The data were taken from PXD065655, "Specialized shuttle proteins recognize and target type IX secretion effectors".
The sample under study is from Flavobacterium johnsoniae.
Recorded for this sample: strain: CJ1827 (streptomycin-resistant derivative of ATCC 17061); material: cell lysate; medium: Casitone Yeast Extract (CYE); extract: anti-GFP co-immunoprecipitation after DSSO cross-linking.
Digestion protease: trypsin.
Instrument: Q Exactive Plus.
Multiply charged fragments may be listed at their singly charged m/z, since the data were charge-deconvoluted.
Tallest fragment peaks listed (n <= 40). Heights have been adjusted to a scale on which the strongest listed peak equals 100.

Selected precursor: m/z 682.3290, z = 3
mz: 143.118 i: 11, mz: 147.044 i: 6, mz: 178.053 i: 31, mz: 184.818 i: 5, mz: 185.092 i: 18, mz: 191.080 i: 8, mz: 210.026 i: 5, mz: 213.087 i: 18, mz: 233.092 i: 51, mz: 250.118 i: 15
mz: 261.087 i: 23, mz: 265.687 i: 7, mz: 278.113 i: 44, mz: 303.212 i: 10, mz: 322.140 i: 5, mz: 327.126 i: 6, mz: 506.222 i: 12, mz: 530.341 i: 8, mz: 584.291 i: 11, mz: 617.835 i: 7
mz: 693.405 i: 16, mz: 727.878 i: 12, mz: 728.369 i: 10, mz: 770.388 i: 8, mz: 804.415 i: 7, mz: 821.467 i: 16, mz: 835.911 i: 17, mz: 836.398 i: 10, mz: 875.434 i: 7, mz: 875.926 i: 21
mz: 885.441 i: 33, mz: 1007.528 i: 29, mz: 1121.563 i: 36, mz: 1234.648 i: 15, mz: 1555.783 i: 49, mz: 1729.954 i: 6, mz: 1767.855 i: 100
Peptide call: YNPDTGYLNGEQYNIRK
Confidence: near certain, 99%
Modified residues: none | Molecular formula: C90H133N25O30 | Theoretical neutral mass: 2043.9650 Da | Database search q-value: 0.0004 | Source protein: TonB-dependent Receptor Plug Domain (SAMN05444388_10978, A0A1M5S0F2) | Position in protein: 346-362 | Taxon: Flavobacterium johnsoniae
Annotated peaks: 185.092 = PD-CO internal, 213.087 = PD internal, 250.118 = a2, 261.087 = b2-NH3, 278.113 = b2, 303.212 = y2, 322.140 = TGY internal, 530.341 = y4, 617.835 = y10(2+), 693.405 = y5, 727.878 = y12(2+), 821.467 = y6, 835.911 = y14(2+), 875.434 = y15-H2O(2+), 875.926 = y15-NH3(2+), 1007.528 = y8, 1121.563 = y9, 1234.648 = y10, 1555.783 = y13, 1767.855 = y15